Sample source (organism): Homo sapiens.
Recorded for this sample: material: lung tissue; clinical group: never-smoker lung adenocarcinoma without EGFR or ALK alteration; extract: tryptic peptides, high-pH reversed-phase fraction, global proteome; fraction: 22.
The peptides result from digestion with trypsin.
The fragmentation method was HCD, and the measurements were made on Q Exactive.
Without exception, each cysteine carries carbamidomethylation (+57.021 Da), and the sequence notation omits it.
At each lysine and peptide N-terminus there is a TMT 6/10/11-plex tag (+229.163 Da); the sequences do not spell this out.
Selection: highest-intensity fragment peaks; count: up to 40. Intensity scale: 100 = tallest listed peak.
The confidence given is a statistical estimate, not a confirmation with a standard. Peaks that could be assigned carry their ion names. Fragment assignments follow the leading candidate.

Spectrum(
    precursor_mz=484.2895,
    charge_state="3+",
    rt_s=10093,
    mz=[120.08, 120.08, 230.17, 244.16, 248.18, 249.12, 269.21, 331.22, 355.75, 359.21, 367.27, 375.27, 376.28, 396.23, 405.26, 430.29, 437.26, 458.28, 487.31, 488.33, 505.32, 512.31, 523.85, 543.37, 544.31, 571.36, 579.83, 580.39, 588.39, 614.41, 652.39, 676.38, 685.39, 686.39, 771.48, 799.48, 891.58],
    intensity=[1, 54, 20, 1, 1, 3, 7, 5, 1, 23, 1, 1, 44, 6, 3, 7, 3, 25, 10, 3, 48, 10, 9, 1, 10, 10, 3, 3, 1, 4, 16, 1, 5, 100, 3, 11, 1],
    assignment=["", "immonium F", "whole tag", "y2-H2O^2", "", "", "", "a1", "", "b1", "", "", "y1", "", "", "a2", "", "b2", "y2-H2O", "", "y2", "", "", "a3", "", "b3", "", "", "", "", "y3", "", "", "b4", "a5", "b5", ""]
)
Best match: EVLDLFEK
P(correct): 99%
Modifications: only the fixed ones; Formula: C62[13C]8H113N11[15N]2O19; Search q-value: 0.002; Species: Homo sapiens; Order not shown by the fragments: none